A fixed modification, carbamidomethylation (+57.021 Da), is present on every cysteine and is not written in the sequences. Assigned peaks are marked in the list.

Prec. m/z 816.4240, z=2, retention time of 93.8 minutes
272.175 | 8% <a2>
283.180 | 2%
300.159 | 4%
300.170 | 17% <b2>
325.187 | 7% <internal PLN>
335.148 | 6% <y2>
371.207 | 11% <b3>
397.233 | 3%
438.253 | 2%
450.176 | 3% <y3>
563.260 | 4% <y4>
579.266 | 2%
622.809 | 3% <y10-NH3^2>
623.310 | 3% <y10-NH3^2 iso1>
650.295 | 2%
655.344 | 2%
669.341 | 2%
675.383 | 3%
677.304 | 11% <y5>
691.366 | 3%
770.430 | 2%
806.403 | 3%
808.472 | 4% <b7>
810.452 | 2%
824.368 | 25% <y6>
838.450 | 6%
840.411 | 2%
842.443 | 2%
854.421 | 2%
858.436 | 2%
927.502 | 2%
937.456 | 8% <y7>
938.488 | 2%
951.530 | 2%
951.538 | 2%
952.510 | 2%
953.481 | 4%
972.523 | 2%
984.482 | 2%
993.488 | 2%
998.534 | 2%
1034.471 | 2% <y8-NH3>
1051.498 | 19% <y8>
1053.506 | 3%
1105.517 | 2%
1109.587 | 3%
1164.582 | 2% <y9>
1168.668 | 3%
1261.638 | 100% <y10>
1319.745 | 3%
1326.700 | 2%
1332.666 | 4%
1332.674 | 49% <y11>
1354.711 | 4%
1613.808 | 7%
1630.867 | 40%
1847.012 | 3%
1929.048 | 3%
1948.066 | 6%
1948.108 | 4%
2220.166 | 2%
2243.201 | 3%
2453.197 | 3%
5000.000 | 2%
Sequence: IWAPLNLFNLDCR
Estimated confidence: almost certain
Close rivals: -
PTMs: only the fixed ones | Formula: C75H114N20O19S | Theoretical neutral mass: 1630.8290 Da | Precursor mass error: +2.7 ppm | Share of listed intensity explained: 63% | Bond coverage: 10 of 12 | Precursor neutral mass: 1630.833 Da | Residues whose order the peaks leave open: I1-W2, C12-R13

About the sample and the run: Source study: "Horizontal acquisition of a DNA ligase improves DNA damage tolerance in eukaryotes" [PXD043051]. Material from Adineta vaga was analysed. Soluble protein extraction by Dounce lysis, dialysis, FASP tryptic digestion, nanoUHPLC (C18 25 cm) on timsTOF Pro (Bruker) nanoLC-MS/MS. Experimental condition: material: whole animal soluble protein extract. Protease used: trypsin. The mass spectrometer used for acquisition was timsTOF Pro.